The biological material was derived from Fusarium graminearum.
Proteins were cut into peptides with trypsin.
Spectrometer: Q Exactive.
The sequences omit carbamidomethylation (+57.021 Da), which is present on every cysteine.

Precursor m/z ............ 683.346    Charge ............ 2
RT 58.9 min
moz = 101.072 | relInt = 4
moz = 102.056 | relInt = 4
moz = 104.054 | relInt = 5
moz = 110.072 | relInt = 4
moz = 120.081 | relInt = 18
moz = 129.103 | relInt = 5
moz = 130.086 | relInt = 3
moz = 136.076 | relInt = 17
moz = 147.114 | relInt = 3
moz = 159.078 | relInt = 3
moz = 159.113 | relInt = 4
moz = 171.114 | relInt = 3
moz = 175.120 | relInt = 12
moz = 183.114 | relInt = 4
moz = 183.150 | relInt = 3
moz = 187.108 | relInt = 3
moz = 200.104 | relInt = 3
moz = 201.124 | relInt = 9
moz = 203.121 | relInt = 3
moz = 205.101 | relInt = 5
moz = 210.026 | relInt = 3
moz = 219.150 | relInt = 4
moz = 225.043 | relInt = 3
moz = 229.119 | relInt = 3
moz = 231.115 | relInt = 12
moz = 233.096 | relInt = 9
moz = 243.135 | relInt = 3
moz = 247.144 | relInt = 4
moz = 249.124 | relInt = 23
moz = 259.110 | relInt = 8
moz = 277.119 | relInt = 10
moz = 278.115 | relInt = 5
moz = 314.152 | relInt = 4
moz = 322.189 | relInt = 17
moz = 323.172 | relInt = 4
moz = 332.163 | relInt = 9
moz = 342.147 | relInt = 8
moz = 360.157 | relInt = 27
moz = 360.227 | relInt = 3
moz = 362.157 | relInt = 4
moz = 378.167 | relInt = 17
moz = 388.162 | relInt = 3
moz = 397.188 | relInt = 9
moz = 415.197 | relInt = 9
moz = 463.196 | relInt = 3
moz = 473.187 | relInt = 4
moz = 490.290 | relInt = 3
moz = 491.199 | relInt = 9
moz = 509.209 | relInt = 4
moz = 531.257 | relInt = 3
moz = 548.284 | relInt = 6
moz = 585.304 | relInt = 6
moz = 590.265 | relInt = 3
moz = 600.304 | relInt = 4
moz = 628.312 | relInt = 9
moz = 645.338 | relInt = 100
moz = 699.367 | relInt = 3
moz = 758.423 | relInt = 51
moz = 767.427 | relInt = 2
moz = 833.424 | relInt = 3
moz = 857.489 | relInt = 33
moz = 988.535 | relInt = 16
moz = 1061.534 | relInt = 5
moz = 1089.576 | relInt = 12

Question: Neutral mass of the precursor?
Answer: Computed: 1364.677 Da. Method: (m/z − 1.00728) × 2.

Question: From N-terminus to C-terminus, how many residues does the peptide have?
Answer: Residues: 11.

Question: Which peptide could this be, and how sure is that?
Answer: {"EFTMVLPPEFR": 0.99}

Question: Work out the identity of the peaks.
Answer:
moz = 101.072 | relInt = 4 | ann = none
moz = 102.056 | relInt = 4 | ann = a1
moz = 104.054 | relInt = 5 | ann = imm M
moz = 110.072 | relInt = 4 | ann = none
moz = 120.081 | relInt = 18 | ann = imm F
moz = 129.103 | relInt = 5 | ann = none
moz = 130.086 | relInt = 3 | ann = none
moz = 136.076 | relInt = 17 | ann = none
moz = 147.114 | relInt = 3 | ann = none
moz = 159.078 | relInt = 3 | ann = none
moz = 159.113 | relInt = 4 | ann = none
moz = 171.114 | relInt = 3 | ann = none
moz = 175.120 | relInt = 12 | ann = y1
moz = 183.114 | relInt = 4 | ann = none
moz = 183.150 | relInt = 3 | ann = none
moz = 187.108 | relInt = 3 | ann = none
moz = 200.104 | relInt = 3 | ann = none
moz = 201.124 | relInt = 9 | ann = none
moz = 203.121 | relInt = 3 | ann = internal-MV-CO
moz = 205.101 | relInt = 5 | ann = internal-TM-CO
moz = 210.026 | relInt = 3 | ann = none
moz = 219.150 | relInt = 4 | ann = none
moz = 225.043 | relInt = 3 | ann = none
moz = 229.119 | relInt = 3 | ann = none
moz = 231.115 | relInt = 12 | ann = internal-MV
moz = 233.096 | relInt = 9 | ann = internal-TM
moz = 243.135 | relInt = 3 | ann = none
moz = 247.144 | relInt = 4 | ann = none
moz = 249.124 | relInt = 23 | ann = a2
moz = 259.110 | relInt = 8 | ann = b2-H2O
moz = 277.119 | relInt = 10 | ann = b2
moz = 278.115 | relInt = 5 | ann = none
moz = 314.152 | relInt = 4 | ann = internal-TMV-H2O
moz = 322.189 | relInt = 17 | ann = y2
moz = 323.172 | relInt = 4 | ann = y5++
moz = 332.163 | relInt = 9 | ann = internal-TMV
moz = 342.147 | relInt = 8 | ann = none
moz = 360.157 | relInt = 27 | ann = b3-H2O
moz = 360.227 | relInt = 3 | ann = none
moz = 362.157 | relInt = 4 | ann = none
moz = 378.167 | relInt = 17 | ann = b3
moz = 388.162 | relInt = 3 | ann = none
moz = 397.188 | relInt = 9 | ann = none
moz = 415.197 | relInt = 9 | ann = none
moz = 463.196 | relInt = 3 | ann = none
moz = 473.187 | relInt = 4 | ann = none
moz = 490.290 | relInt = 3 | ann = none
moz = 491.199 | relInt = 9 | ann = b4-H2O
moz = 509.209 | relInt = 4 | ann = b4
moz = 531.257 | relInt = 3 | ann = y4-NH3
moz = 548.284 | relInt = 6 | ann = y4
moz = 585.304 | relInt = 6 | ann = none
moz = 590.265 | relInt = 3 | ann = b5-H2O
moz = 600.304 | relInt = 4 | ann = none
moz = 628.312 | relInt = 9 | ann = y5-NH3
moz = 645.338 | relInt = 100 | ann = y5
moz = 699.367 | relInt = 3 | ann = none
moz = 758.423 | relInt = 51 | ann = y6
moz = 767.427 | relInt = 2 | ann = none
moz = 833.424 | relInt = 3 | ann = none
moz = 857.489 | relInt = 33 | ann = y7
moz = 988.535 | relInt = 16 | ann = y8
moz = 1061.534 | relInt = 5 | ann = none
moz = 1089.576 | relInt = 12 | ann = y9

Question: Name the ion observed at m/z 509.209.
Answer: The peak at m/z 509.209 belongs to b4, i.e. the first 4 residues (EFTM), charge 1+.

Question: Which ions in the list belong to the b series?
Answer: b2, b3 and b4.

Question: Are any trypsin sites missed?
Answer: The peptide contains none.